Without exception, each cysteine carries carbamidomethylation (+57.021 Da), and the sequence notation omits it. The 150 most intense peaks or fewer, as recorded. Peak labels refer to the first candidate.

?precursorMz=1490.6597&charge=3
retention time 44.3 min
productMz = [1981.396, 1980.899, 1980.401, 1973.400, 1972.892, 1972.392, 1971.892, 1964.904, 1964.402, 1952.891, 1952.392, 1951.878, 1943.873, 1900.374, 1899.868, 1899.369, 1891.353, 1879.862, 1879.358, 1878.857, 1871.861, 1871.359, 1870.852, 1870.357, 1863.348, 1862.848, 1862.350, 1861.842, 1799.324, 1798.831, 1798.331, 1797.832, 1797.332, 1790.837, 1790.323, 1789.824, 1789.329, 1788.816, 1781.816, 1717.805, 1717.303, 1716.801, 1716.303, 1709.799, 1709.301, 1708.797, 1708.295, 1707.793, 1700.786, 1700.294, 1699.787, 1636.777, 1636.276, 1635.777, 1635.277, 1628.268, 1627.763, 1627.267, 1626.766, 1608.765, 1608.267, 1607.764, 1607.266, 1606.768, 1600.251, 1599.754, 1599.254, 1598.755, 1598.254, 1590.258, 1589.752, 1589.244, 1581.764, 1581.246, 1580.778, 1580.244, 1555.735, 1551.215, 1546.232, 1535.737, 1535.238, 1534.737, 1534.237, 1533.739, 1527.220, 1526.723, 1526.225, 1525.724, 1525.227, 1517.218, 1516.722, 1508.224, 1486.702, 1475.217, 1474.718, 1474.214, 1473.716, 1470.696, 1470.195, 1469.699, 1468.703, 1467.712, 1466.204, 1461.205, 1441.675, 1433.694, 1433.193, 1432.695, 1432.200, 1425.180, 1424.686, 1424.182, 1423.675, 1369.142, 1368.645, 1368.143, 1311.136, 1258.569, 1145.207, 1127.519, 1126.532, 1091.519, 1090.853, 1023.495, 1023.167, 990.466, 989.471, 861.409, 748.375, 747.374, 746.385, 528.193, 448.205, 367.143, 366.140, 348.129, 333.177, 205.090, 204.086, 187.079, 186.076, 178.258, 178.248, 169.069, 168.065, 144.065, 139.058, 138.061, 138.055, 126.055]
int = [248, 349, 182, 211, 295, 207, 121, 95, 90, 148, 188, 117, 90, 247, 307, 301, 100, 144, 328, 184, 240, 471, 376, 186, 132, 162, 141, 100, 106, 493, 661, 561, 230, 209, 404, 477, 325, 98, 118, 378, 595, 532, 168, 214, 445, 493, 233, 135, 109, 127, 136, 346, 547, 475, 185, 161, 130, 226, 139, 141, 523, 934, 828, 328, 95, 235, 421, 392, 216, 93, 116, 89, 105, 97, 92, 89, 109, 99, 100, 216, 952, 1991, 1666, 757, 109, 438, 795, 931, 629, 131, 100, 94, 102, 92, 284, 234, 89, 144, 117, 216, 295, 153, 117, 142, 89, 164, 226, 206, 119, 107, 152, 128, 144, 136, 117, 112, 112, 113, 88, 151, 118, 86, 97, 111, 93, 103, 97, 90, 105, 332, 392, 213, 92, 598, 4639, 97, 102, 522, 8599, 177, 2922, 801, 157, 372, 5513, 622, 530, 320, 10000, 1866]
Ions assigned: 333.177 = y3, 746.385 = y6, 1126.532 = y9, 1467.712 = y12, 747.374 = b13++, 138.055 = oxonium HexNAc fragment, 144.065 = oxonium HexNAc fragment, 168.065 = oxonium HexNAc-2H2O, 186.076 = oxonium HexNAc-H2O, 204.086 = oxonium HexNAc, 366.140 = oxonium HexHexNAc, 528.193 = oxonium Hex2HexNAc, 1432.200 = Y0++, 1533.739 = Y1++, 1606.768 = Y1+Fuc++, 1635.277 = Y2++, 1716.303 = Y3++, 1797.332 = Y4++, 139.058 = oxonium HexNAc fragment isotope, 169.069 = oxonium HexNAc-2H2O isotope, 187.079 = oxonium HexNAc-H2O isotope, 205.090 = oxonium HexNAc isotope, 367.143 = oxonium HexHexNAc isotope, 1432.695 = Y0++ isotope, 1433.193 = Y0++ 2nd isotope, 1433.694 = Y0++ 3rd isotope, 1534.237 = Y1++ isotope, 1534.737 = Y1++ 2nd isotope, 1535.238 = Y1++ 3rd isotope, 1607.266 = Y1+Fuc++ isotope, 1607.764 = Y1+Fuc++ 2nd isotope, 1608.267 = Y1+Fuc++ 3rd isotope, 1635.777 = Y2++ isotope, 1636.276 = Y2++ 2nd isotope, 1636.777 = Y2++ 3rd isotope, 1716.801 = Y3++ isotope, 1717.303 = Y3++ 2nd isotope, 1717.805 = Y3++ 3rd isotope, 1797.832 = Y4++ isotope, 1798.331 = Y4++ 2nd isotope, 1798.831 = Y4++ 3rd isotope
Best match: QFN(HexNAc4Hex4Fuc1)STFRSVSELPIMHQDWLNGKE (0.90)
Mass error: -1.2 ppm
Bond coverage: 5 of 23
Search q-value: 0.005
Observed mass: 4468.957 Da

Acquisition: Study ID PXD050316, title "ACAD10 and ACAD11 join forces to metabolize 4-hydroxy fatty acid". Sample from Homo sapiens. Conditions of this sample: material: cell lysate affinity pull-down; extract: anti-HA pull-down. Proteolytic enzyme: Glu-C. These are HCD spectra acquired on Orbitrap Fusion Lumos.